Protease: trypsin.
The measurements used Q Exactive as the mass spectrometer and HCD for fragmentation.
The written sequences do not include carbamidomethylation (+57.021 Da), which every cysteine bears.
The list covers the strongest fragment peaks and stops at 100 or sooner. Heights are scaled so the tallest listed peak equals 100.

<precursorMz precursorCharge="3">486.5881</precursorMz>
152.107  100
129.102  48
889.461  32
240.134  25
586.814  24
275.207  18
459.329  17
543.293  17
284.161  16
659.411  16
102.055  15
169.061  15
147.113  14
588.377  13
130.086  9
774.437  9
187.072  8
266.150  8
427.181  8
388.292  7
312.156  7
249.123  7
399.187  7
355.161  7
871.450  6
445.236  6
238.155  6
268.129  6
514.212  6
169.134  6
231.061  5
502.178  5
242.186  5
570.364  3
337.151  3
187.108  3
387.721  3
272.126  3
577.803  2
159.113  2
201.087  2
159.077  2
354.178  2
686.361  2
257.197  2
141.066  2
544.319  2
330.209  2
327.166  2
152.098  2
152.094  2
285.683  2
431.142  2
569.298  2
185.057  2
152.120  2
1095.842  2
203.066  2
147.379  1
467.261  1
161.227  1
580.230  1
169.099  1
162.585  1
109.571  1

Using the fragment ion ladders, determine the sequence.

In neutral form, the 3+ precursor at m/z 486.5881 has a mass of 1456.742 Da.

Here is the y series, read from the C-terminus and starting from water plus a proton (19.018):
y1 147.113: +128.095 = K
y2 275.207: +128.094 = K
y3 388.292: +113.085 = L/I
y4 459.329: +71.037 = A
y5 588.377: +129.048 = E
y6 659.411: +71.034 = A
y7 774.437: +115.026 = D
y8 889.461: +115.024 = D
MH+ exceeds the last y ion by 568.29, corresponding to residues not identified by this step

b series (read from the N-terminus; start 1.007, a proton):
b(n) 187.072: +186.065 = a gap, perhaps W, or A + D, or E + G
b(n) 569.298: +382.226 = residues not identified by this step

Reading, N- to C-terminus: [gap 186.065][gap 382.226]DDAEALKK (unresolved stretches are given as masses). Read L as L or I.

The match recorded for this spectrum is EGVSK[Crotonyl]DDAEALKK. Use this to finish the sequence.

EG weighs 186.064, for the gap of 186.065.
VSK[Crotonyl] weighs 382.222, for the gap of 382.226.
Whole peptide: calculated 1456.741 Da, measured 1456.742.

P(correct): 99%
Peak assignments: {"102.055": "a1", "129.102": "y1-H2O", "130.086": "y1-NH3", "147.113": "y1", "159.077": "a2", "159.113": "internal VS-CO", "169.061": "b2-H2O", "169.099": "internal VS-H2O", "187.072": "b2", "187.108": "internal VS", "201.087": "internal AE", "203.066": "internal DD-CO", "231.061": "internal DD", "242.186": "internal LK", "257.197": "y2-H2O", "266.150": "internal SK[Crotonyl]-H2O", "268.129": "b3-H2O", "272.126": "internal AEA", "275.207": "y2", "284.161": "internal SK[Crotonyl]", "285.683": "y5-H2O++", "312.156": "internal K[Crotonyl]D", "330.209": "y6++", "355.161": "b4-H2O", "387.721": "y7++", "388.292": "y3", "399.187": "internal SK[Crotonyl]D", "427.181": "b8-NH3++", "431.142": "internal DDAE", "445.236": "y8++", "459.329": "y4", "514.212": "internal SK[Crotonyl]DD", "543.293": "y9++", "569.298": "b5", "570.364": "y5-H2O", "577.803": "y10-H2O++", "586.814": "y10++", "588.377": "y5", "659.411": "y6", "774.437": "y7", "871.450": "y8-H2O", "889.461": "y8"}